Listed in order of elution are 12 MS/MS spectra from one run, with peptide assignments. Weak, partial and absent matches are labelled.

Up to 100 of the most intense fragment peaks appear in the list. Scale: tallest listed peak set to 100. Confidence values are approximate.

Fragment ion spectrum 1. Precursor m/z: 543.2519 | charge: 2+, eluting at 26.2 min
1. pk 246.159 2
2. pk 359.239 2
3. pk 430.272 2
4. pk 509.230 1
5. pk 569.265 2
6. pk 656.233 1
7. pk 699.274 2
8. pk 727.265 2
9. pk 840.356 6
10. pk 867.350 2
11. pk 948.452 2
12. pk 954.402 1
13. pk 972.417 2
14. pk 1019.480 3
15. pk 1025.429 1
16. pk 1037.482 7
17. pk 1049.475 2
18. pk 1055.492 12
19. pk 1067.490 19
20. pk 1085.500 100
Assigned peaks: 246.159 y2, 359.239 y3, 430.272 y4, 569.265 y5, 972.417 y10, 656.233 b7, 727.265 b8, 840.356 b9, 954.402 y10-H2O, 699.274 a8, 1085.500 prec
Rank 1: IGGSAMDAIAR plus an aluminium ion in place of three protons (+23.958 Da), site not determined (confidence 0.40)
Precursor neutral mass: 1084.489 Da

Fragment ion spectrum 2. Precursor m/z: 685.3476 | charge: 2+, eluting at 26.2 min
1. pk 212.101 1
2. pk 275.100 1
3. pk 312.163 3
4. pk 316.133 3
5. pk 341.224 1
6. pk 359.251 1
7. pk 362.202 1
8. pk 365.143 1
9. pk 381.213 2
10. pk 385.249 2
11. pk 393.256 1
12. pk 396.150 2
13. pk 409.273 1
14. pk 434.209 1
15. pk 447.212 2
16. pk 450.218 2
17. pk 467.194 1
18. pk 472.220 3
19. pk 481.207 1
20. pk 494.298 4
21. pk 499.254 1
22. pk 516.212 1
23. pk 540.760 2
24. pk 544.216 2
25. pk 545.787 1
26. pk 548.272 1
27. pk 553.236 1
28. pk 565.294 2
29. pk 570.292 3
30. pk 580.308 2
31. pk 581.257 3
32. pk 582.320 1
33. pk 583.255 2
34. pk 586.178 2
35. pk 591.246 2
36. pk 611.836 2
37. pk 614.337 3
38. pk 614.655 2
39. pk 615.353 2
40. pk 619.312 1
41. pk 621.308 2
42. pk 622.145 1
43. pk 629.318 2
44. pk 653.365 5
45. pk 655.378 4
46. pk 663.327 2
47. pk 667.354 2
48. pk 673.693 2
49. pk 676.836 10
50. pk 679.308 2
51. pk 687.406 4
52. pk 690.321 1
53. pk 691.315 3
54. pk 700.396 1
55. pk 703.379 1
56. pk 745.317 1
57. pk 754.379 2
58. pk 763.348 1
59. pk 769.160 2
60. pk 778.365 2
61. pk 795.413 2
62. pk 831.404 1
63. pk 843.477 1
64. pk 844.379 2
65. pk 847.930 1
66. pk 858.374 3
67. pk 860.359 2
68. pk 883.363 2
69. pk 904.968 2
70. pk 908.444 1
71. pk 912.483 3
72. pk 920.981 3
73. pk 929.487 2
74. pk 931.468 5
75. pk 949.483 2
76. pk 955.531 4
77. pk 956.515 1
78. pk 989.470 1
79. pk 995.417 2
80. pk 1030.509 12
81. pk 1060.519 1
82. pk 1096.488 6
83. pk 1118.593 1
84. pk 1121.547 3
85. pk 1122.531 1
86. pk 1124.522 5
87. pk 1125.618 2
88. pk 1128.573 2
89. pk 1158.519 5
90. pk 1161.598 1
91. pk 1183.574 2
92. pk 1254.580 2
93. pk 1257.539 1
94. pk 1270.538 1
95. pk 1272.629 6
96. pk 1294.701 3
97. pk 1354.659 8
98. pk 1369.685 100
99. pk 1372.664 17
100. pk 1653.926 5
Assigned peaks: 381.213 y3, 494.298 y4, 929.487 y8, 1030.509 y9, 1272.629 y11, 212.101 b2, 989.470 b9, 1060.519 b10, 754.379 y6-NH3, 481.207 b5-NH3, 581.257 b6-H2O, 745.317 b7-NH3, 858.374 b8-H2O, 312.163 a3, 676.836 prec-NH3++, 1369.685 prec
Rank 1: PNQTGTYNLAYK (confidence 0.70)
Precursor neutral mass: 1368.681 Da

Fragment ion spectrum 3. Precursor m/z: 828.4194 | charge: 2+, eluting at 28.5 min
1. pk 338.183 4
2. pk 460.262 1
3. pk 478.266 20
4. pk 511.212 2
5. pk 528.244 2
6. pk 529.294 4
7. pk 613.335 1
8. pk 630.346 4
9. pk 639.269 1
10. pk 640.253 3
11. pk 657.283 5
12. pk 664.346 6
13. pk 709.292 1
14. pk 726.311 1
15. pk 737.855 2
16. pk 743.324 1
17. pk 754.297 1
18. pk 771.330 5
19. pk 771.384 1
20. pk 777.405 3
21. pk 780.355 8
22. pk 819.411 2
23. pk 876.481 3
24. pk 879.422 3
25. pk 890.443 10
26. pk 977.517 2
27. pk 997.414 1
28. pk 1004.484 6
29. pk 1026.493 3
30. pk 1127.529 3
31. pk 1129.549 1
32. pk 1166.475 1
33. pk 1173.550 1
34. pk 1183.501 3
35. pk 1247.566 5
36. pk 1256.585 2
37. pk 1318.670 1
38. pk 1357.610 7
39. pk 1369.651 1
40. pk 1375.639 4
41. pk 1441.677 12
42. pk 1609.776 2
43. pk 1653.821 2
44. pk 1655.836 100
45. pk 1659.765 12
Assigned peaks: 338.183 y2, 780.355 y6, 879.422 y7, 1026.493 y8, 1127.529 y9, 1256.585 y10, 1441.677 y11, 529.294 b4, 630.346 b5, 777.405 b6, 876.481 b7, 977.517 b8, 1318.670 b11, 819.411 prec-H2O++, 1655.836 prec
Rank 1: TIK[+57.0215]ETFVTPEDYR (confidence 0.75)
Precursor neutral mass: 1654.824 Da

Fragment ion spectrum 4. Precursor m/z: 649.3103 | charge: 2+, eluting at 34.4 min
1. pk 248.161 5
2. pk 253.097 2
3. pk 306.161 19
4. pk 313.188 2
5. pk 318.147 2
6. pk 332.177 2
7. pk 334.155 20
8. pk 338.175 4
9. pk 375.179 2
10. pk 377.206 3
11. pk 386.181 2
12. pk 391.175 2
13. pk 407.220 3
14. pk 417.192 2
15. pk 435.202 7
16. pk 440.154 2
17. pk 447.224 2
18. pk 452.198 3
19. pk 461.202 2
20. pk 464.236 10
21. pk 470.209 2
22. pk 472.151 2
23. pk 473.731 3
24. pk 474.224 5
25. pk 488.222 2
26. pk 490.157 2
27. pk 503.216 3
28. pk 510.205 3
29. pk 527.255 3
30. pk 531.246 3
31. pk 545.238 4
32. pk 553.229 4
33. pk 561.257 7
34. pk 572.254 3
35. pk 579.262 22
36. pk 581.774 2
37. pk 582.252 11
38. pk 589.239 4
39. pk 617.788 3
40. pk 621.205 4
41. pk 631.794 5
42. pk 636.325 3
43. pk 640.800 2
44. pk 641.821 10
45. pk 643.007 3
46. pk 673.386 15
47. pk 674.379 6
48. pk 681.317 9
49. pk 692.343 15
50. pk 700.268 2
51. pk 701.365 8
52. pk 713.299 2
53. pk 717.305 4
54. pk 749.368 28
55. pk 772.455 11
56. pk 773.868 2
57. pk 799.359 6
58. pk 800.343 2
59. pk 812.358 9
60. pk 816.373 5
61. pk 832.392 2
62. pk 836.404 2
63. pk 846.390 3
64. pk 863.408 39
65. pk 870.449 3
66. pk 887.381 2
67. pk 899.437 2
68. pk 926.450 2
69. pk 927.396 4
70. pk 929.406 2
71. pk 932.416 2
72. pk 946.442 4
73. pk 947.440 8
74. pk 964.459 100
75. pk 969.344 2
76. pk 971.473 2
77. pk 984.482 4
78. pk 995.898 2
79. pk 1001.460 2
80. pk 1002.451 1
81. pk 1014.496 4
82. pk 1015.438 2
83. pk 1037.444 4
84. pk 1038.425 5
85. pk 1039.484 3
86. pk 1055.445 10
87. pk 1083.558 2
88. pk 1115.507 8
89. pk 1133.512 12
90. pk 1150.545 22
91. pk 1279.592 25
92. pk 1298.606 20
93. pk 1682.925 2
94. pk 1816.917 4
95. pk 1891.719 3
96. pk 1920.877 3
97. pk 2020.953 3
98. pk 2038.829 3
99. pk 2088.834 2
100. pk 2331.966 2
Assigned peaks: 248.161 y2, 377.206 y3, 464.236 y4, 579.262 y5, 692.343 y6, 749.368 y7, 863.408 y8, 964.459 y9, 1150.545 y10, 334.155 b2, 435.202 b3, 561.257 y5-H2O, 846.390 y8-NH3, 946.442 y9-H2O, 947.440 y9-NH3, 473.731 y9-H2O++, 474.224 y9-NH3++, 417.192 b3-H2O, 589.239 b5-NH3, 816.373 b7-H2O, 306.161 a2, 640.800 prec-NH3++
Rank 1: FWTNGIDSETK (confidence 0.99)
Modifications: none
Calculated monoisotopic mass: 1296.5986 Da
Share of listed intensity explained: 51%
Precursor neutral mass: 1296.606 Da
Peptide ends: one end was not made by the enzyme

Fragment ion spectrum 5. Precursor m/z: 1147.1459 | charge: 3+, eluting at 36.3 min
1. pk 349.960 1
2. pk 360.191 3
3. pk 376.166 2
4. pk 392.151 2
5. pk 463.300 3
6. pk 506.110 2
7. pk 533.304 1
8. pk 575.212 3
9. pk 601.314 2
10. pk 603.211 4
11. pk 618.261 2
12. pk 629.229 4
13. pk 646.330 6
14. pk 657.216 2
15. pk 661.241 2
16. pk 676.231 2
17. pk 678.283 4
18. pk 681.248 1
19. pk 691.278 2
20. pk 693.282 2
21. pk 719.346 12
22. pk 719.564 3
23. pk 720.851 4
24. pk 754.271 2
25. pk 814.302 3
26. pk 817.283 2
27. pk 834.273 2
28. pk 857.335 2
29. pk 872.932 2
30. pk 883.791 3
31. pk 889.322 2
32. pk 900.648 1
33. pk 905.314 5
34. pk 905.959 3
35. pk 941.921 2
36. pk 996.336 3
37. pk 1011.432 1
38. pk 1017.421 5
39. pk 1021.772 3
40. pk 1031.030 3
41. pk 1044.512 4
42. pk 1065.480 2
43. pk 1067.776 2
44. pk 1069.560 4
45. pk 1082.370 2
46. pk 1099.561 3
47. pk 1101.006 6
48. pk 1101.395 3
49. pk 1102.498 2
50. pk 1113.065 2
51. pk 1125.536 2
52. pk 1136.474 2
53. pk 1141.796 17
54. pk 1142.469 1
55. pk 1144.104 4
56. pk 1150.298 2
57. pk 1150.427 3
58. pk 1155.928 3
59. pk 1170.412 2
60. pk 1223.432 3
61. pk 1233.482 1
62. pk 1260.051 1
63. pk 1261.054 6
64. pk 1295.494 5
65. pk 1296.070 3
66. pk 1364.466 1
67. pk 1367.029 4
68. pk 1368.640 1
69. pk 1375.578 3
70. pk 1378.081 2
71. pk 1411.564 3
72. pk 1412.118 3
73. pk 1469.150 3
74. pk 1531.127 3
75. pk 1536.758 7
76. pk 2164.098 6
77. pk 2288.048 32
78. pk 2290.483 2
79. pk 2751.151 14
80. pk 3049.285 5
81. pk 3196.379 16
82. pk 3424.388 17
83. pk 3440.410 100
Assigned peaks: no ion series assigned
Rank 1: none found
Precursor neutral mass: 3438.416 Da

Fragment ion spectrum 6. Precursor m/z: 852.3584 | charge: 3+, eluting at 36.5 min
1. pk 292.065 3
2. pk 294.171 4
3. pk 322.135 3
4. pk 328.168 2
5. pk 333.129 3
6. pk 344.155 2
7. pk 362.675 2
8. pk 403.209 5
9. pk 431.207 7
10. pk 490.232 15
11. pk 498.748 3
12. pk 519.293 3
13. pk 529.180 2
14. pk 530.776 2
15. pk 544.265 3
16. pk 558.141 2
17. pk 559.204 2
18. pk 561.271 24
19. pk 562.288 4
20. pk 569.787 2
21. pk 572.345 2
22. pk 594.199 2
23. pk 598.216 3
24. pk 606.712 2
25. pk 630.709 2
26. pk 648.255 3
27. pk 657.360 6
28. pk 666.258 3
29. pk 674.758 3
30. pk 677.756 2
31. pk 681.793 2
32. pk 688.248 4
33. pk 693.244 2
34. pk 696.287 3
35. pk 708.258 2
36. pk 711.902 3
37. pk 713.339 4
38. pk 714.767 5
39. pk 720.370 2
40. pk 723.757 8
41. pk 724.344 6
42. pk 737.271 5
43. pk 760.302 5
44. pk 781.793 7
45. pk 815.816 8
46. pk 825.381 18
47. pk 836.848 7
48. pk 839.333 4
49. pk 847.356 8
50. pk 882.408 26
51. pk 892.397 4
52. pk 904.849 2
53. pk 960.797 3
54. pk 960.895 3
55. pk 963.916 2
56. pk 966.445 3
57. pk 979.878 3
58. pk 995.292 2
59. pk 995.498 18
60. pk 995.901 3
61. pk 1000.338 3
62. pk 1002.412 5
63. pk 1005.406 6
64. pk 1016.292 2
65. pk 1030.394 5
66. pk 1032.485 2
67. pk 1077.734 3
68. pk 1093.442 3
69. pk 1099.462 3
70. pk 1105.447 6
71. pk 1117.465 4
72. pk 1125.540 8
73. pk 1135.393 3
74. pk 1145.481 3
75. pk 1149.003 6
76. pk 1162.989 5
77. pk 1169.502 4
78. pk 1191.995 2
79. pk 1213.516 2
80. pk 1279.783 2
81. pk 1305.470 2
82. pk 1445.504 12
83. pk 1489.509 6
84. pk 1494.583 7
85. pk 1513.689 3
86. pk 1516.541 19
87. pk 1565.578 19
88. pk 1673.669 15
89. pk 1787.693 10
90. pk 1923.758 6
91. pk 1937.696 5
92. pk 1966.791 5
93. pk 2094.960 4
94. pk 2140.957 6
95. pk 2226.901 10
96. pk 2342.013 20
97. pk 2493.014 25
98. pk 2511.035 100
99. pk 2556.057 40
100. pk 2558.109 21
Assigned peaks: 403.209 y3, 490.232 y4, 561.271 y5, 724.344 y6, 362.675 y6++, 825.381 y7, 882.408 y8, 995.498 y9, 713.339 y14++, 2226.901 y21, 1673.669 b16, 995.901 y19-H2O++, 1105.447 y21-NH3++, 344.155 internal SNAA
Rank 1: TNIFADDNVSSSNAALGTYASNNR, carrying an iron(III) ion in place of three protons (+52.911 Da) at an undetermined site (confidence 0.40)
Precursor neutral mass: 2554.053 Da

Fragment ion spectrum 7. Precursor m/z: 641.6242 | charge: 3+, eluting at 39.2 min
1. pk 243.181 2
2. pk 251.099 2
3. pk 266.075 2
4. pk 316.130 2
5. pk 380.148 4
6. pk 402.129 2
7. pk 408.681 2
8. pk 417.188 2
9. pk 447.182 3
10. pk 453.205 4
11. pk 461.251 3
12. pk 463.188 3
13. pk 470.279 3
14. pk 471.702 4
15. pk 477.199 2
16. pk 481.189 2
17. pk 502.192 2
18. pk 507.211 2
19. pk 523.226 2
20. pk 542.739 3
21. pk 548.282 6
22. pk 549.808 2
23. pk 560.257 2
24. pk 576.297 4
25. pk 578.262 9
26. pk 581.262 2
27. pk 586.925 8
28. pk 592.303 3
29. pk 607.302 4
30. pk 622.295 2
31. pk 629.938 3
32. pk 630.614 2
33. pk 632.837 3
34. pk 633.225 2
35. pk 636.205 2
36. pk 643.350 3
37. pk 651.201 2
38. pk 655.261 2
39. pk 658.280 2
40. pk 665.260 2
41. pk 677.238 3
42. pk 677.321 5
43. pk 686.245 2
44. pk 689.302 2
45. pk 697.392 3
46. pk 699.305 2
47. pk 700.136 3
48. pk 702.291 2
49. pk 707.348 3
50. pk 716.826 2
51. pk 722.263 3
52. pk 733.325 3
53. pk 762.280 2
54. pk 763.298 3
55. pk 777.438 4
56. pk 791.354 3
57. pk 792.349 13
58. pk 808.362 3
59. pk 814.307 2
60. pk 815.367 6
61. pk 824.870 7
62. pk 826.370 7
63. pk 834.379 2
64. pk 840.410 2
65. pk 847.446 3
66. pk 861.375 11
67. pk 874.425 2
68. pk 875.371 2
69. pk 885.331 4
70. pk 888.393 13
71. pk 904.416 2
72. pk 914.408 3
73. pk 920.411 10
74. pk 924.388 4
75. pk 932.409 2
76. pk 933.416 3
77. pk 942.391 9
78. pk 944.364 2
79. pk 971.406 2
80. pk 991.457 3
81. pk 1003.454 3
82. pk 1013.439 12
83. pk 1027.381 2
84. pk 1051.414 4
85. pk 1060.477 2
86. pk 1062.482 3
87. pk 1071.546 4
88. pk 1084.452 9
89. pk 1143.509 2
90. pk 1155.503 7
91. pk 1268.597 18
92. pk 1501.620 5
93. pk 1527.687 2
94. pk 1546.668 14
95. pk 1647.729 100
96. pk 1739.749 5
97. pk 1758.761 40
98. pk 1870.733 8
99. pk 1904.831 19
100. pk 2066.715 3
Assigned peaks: no ion series assigned
Rank 1: unassigned
Precursor neutral mass: 1921.851 Da

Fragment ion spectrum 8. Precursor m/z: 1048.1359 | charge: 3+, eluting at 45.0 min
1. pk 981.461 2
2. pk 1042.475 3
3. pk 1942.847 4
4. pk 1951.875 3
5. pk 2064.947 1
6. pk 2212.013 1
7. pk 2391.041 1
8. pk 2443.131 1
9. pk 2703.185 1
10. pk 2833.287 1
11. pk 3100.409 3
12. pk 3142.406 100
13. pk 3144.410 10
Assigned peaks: 981.461 y9, 1042.475 prec-NH3+++, 3142.406 prec
Rank 1: YFESSSTQFINGAPYQVGYFTNDSQAAK and a sodium ion in place of a proton (+21.982 Da), position not fixed by the fragments (confidence 0.40)
Precursor neutral mass: 3141.386 Da

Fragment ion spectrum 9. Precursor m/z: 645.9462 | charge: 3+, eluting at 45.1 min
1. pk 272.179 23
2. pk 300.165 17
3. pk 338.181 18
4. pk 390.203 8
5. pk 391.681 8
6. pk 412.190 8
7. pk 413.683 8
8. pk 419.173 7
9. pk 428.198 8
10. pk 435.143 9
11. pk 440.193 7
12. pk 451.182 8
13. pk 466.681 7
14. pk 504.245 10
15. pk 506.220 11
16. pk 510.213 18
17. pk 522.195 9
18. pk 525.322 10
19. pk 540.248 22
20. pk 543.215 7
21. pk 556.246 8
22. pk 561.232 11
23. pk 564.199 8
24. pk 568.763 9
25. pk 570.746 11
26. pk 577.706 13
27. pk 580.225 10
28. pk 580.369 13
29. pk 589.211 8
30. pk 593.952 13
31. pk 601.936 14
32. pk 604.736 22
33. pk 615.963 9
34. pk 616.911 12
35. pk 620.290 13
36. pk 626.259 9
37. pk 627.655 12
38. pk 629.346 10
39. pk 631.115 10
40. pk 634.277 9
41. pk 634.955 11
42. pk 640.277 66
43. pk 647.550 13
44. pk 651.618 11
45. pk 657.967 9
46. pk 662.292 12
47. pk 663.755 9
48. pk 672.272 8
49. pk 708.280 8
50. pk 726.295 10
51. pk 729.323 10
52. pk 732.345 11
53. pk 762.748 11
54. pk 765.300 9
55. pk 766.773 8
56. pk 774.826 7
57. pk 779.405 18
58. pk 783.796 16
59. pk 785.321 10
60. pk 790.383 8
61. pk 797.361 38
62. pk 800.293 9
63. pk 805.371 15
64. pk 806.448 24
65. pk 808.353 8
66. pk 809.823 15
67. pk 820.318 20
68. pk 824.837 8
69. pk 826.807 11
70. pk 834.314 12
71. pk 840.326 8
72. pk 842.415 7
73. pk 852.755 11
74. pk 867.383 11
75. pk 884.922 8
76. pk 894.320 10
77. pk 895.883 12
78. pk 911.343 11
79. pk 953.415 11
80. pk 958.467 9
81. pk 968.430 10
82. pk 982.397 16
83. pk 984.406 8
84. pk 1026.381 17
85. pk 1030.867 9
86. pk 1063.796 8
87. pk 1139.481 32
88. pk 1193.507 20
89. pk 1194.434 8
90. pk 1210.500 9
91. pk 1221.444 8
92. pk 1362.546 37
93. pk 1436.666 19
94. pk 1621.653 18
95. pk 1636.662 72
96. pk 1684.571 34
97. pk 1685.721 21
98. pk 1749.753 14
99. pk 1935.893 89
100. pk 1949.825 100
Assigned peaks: 338.181 y2, 540.248 y4, 797.361 y6, 556.246 y9++, 1636.662 y14, 1749.753 y15, 300.165 b2, 1139.481 b10, 1210.500 b11, 672.272 y11-H2O++, 809.823 y14-H2O++, 1193.507 b11-NH3, 272.179 a2, 640.277 prec-NH3+++
Rank 1: WIAGFPEGQEAWSDYR plus an aluminium ion in place of three protons (+23.958 Da), site not determined (confidence 0.25)
Precursor neutral mass: 1934.817 Da

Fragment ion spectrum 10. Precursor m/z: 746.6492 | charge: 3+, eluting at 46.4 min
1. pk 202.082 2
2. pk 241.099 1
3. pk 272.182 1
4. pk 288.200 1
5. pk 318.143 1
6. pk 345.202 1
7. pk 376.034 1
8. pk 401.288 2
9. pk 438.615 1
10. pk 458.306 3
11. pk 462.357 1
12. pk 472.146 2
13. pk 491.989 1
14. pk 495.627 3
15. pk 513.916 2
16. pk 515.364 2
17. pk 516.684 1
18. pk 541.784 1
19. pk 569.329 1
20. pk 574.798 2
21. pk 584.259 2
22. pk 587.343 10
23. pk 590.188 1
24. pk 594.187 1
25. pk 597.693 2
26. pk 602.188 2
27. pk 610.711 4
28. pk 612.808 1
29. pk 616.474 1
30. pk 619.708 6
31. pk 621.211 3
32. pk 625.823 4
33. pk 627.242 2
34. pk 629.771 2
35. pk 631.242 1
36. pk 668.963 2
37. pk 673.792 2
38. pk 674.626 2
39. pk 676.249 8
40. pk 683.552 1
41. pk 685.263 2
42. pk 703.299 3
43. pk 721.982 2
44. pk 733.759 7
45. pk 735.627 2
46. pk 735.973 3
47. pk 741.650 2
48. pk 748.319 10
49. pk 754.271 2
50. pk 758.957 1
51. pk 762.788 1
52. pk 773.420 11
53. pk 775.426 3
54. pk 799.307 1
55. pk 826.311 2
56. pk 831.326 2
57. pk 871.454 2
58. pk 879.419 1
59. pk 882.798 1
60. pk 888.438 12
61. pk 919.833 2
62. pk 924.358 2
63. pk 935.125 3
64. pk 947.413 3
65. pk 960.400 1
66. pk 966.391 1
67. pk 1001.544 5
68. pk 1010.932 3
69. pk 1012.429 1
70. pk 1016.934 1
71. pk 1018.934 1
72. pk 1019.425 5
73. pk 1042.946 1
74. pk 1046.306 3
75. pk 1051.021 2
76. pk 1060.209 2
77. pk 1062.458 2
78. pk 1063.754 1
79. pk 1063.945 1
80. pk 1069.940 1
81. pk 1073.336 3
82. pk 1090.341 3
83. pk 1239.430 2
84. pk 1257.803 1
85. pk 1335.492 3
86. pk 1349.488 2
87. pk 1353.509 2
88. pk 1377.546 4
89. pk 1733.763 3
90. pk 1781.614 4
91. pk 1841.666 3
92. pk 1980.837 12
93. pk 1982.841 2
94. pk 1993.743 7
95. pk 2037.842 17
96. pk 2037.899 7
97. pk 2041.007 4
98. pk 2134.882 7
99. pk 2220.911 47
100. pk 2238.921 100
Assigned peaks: 288.200 y2, 401.288 y3, 458.306 y4, 587.343 y5, 773.420 y7, 888.438 y8, 1001.544 y9, 574.798 y10++, 1018.934 y18++, 1062.458 y19++, 202.082 b2, 1090.341 b10, 590.188 b6-NH3, 676.249 b7-H2O
Rank 1: NSGSC[+57.0215]TSEITFLDGEEGILR and an iron(III) ion in place of three protons (+52.911 Da), position not fixed by the fragments (confidence 0.40)
Precursor neutral mass: 2236.926 Da

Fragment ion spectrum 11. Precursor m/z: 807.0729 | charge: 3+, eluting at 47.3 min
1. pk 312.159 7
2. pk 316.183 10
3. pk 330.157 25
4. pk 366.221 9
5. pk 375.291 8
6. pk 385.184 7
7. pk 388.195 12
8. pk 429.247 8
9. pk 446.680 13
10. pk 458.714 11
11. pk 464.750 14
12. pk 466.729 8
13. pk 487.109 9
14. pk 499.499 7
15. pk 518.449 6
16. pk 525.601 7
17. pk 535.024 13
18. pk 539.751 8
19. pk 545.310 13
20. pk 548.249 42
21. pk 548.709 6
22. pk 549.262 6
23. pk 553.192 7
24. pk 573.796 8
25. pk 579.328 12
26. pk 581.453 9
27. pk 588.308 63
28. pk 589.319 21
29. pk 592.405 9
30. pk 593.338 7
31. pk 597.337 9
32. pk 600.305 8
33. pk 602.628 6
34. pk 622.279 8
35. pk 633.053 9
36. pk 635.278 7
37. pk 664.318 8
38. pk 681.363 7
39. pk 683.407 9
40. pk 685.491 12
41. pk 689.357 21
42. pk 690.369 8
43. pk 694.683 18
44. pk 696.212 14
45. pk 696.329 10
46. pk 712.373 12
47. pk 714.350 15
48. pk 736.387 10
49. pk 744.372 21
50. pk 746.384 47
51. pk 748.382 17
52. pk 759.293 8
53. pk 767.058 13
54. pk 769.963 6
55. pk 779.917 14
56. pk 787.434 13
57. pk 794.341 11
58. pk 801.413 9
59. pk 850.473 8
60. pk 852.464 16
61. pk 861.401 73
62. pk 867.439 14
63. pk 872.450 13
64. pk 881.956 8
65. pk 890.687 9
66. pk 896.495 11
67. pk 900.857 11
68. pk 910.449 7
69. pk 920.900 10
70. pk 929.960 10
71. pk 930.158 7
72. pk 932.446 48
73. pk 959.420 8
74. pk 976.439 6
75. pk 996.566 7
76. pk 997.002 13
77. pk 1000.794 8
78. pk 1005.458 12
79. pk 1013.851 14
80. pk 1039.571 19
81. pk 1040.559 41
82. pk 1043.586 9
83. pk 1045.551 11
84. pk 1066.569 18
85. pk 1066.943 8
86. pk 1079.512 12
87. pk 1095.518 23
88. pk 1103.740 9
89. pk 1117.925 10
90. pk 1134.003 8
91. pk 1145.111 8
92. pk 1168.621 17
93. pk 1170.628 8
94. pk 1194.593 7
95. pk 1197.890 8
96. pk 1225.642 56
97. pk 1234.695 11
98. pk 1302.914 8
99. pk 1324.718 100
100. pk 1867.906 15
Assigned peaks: 588.308 y5, 689.357 y6, 746.384 y7, 861.401 y8, 932.446 y9, 466.729 y9++, 1095.518 y10, 548.249 y10++, 1194.593 y11, 881.956 y17++, 910.449 y18++, 600.305 b6, 714.350 b8, 1039.571 b11, 1168.621 b12, 1225.642 b13, 1324.718 b14, 539.751 y10-NH3++, 929.960 y19-H2O++, 312.159 b3-H2O, 696.329 b8-H2O, 801.413 prec-NH3+++
Rank 1: N[+0.9840]TLVNGGGVILEGVYADGTPNTTR (confidence 0.70) or NTLVN[+0.9840]GGGVILEGVYADGTPNTTR (confidence 0.25)
These differ only in where the modification sits.
Precursor neutral mass: 2418.197 Da

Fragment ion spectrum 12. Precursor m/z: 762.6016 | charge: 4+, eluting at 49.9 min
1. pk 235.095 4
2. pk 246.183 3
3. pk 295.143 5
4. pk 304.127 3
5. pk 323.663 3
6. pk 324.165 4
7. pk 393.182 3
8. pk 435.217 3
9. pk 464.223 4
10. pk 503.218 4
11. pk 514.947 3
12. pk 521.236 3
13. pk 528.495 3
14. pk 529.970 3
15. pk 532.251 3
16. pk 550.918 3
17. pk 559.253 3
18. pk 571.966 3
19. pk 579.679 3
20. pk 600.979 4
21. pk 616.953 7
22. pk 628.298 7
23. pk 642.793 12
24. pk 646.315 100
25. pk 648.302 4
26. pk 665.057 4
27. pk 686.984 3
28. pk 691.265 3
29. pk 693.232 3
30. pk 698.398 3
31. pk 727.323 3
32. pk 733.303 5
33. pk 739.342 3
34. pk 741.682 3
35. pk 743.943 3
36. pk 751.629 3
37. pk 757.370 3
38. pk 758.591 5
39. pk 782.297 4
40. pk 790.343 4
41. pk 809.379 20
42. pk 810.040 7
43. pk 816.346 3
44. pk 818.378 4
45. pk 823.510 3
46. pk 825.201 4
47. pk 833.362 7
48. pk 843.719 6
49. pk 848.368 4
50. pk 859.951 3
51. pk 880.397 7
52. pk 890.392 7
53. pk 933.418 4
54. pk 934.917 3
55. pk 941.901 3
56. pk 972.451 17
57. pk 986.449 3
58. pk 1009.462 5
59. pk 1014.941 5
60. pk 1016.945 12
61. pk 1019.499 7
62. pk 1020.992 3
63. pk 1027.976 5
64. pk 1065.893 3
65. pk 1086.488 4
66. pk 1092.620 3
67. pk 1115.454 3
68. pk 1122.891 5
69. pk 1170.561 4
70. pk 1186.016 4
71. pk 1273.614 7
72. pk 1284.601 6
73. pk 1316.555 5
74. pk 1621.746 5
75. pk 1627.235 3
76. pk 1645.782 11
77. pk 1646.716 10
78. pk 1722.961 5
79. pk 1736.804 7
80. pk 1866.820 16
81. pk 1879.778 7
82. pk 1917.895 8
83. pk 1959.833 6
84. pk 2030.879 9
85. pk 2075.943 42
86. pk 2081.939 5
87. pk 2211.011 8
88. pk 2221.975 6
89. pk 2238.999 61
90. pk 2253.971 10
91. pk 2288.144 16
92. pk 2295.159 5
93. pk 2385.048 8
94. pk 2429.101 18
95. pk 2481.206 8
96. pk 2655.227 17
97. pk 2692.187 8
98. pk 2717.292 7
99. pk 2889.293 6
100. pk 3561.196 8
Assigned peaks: no ion series assigned
Rank 1: unidentified
Precursor neutral mass: 3046.377 Da

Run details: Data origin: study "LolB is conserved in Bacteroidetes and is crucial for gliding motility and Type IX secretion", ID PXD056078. Source organism: Flavobacterium johnsoniae. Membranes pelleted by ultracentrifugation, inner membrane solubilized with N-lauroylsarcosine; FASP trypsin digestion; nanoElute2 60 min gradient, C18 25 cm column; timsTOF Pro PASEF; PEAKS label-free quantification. The protein sample was treated with trypsin for digestion. MS instrument: timsTOF Pro.